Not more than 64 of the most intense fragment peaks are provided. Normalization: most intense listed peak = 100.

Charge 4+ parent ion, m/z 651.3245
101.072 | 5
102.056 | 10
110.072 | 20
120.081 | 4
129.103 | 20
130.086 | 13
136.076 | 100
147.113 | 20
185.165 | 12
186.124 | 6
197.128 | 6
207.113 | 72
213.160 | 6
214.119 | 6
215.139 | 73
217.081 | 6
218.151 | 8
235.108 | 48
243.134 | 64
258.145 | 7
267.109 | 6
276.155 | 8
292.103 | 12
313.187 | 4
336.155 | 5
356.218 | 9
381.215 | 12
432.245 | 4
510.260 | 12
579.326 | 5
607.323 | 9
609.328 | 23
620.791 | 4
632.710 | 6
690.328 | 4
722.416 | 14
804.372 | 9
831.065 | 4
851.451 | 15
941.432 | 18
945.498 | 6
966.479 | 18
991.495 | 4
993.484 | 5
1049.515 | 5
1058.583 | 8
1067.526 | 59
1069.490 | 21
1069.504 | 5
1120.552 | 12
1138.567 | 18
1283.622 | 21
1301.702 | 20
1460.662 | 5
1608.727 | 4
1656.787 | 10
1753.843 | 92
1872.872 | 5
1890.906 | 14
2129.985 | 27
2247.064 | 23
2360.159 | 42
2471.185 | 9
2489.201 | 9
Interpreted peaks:
immonium Y 136.076
y(16) 1753.843
a(2) 215.139
b(2) 243.134
y(21) 2360.159
y(19)-H2O 2129.985
y(20) 2247.064
y(10) 1069.490
y(1) 147.113
y(1)-H2O 129.103
immonium H 110.072
y(8) 941.432
y(17) 1890.906
y(1)-NH3 130.086
internal LV-CO 185.165
y(15) 1656.787
immonium E 102.056
b(3) 356.218
y(22) 2489.201
y(22)-H2O 2471.185
y(7) 804.372
y(2) 276.155
y(2)-H2O 258.145
internal LV 213.160
internal PV 197.128
internal EH 267.109
immonium Q 101.072
y(17)-H2O 1872.872
y(13) 1460.662
y(6) 690.328
y(4) 432.245
Possible sequences: {"LELVQEHPPVYLDGAHNEEGVEK": 0.99}
Modified residues: none
Molecular formula: C115H176N30O39
Calculated monoisotopic mass: 2601.2711 Da
Share of listed intensity explained: 59%
Bonds covered: 14 of 22
Protein match: Dihydrofolate synthase/folylpolyglutamate synthase (folC, Q05865)
Location: 303-325
Protein's organism: Bacillus subtilis
Measured neutral mass: 2601.269 Da
Residues the ladder does not order: V4-E6, P9-V10, Y11-D13, G14-A15, G20-V21

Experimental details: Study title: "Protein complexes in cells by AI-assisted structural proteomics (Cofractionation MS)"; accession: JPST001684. The sample under study is from Bacillus subtilis subsp. subtilis str. 168. Experimental condition: strain: 168. The digestion used trypsin. Acquired on Q Exactive.